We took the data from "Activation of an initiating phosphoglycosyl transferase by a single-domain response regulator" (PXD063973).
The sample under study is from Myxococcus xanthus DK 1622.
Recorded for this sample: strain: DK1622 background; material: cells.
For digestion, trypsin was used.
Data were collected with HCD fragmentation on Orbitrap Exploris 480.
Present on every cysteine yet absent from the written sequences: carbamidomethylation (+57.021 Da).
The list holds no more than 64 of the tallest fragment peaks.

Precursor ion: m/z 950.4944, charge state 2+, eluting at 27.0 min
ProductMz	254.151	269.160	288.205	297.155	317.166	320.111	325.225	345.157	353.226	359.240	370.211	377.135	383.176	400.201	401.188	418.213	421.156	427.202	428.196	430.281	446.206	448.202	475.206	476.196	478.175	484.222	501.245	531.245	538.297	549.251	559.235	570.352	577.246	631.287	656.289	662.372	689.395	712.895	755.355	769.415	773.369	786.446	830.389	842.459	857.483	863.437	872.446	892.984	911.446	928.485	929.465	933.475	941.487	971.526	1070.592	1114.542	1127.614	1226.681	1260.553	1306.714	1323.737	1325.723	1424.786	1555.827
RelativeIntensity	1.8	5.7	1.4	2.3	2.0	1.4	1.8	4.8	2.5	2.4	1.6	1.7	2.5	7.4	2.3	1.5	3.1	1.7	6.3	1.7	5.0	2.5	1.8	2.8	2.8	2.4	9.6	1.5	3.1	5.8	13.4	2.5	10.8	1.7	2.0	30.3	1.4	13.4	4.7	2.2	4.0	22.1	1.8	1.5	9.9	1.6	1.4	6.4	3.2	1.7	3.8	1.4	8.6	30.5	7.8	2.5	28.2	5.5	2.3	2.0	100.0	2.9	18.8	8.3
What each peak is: 254.151 (PVG internal); 288.205 (y2); 317.166 (a4); 320.111 (GMM internal); 345.157 (b4); 359.240 (y3); 370.211 (VGVN internal); 421.156 (GMMT internal); 430.281 (y4); 448.202 (a5); 476.196 (b5); 538.297 (PVGVNA internal); 549.251 (a6); 559.235 (b6-H2O); 577.246 (b6); 656.289 (b7-H2O); 662.372 (y14++); 689.395 (y7); 712.895 (y15++); 755.355 (b8-H2O); 769.415 (y8-NH3); 773.369 (b8); 786.446 (y8); 830.389 (b9); 857.483 (y9); 863.437 (y18-H2O++); 872.446 (y18++); 911.446 (b10-H2O); 929.465 (b10); 941.487 (precursor-H2O++); 971.526 (y10); 1070.592 (y11); 1114.542 (b12); 1127.614 (y12); 1226.681 (y13); 1306.714 (y14-NH3); 1323.737 (y14); 1424.786 (y15); 1555.827 (y16)
Interpretation: GVGMMTPVGVNAPSTAAAIR
Chance of being right: 99%
Modifications: none; Error: +1.9 ppm; Backbone bonds with an ion: 14 of 19; Order not fixed by the main ion series: G1-V2, G3-M4, S14-A16, I19-R20